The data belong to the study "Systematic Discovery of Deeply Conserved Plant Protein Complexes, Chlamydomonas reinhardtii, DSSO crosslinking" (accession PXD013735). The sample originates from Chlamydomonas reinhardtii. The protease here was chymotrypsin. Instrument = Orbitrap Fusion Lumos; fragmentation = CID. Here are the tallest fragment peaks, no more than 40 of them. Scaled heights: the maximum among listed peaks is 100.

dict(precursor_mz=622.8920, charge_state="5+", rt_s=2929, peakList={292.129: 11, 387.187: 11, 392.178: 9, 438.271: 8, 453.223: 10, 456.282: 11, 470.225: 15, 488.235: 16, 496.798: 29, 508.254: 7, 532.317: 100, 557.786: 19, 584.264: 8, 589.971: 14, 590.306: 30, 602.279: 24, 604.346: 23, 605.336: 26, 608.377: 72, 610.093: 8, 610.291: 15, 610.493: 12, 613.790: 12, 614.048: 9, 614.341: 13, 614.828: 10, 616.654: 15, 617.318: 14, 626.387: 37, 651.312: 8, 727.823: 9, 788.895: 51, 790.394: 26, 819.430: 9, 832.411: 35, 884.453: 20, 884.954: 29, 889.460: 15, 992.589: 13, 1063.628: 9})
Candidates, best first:
  GRFPKFGDEGSEM[Oxidation]LADIRPNEDHGKEY | 60%
Observed mass: 3109.424 Da
Fragment assignments:
- 453.223: y11^3
- 610.093: parent-CH4SO^5
- 610.291: parent-CH4SO^5 isotope
- 610.493: parent-CH4SO^5 2nd isotope
- 613.790: y10-H2O^2
- 727.823: b13^2